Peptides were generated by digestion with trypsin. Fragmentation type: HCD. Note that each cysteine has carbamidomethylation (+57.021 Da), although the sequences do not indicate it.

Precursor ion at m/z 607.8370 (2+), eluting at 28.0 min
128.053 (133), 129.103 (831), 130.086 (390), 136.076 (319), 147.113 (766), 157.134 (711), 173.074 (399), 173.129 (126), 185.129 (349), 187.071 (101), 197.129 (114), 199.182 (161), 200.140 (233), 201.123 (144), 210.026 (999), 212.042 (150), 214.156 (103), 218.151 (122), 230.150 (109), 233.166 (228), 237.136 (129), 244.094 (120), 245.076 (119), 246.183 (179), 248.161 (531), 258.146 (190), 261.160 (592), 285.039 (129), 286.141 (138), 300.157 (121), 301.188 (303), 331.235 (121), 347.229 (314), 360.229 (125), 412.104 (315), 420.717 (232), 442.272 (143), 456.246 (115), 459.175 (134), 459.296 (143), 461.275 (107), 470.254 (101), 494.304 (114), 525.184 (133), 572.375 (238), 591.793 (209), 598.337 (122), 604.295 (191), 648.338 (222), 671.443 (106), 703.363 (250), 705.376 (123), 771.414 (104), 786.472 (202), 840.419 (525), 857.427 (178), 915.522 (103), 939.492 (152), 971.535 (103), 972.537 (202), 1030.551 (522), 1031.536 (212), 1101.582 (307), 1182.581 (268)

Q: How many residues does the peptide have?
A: Number of residues: 11.

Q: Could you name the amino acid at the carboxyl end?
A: K, lysine.

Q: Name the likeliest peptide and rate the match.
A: LADEDVIQIAK
Conf.: 0.99

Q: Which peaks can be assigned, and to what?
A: y1-H2O (129.103); y1 (147.113); a2 (157.134); y9 (1030.551); y1-NH3 (130.086); b2 (185.129); y10 (1101.582); y5 (572.375); y2-H2O (200.140); y7 (786.472); y2-NH3 (201.123); y4 (459.296); y4-NH3 (442.272); int. DEDV (459.175); y2 (218.151); y3 (331.235); b3 (300.157); int. DVIQ (456.246); y6 (671.443); y8 (915.522)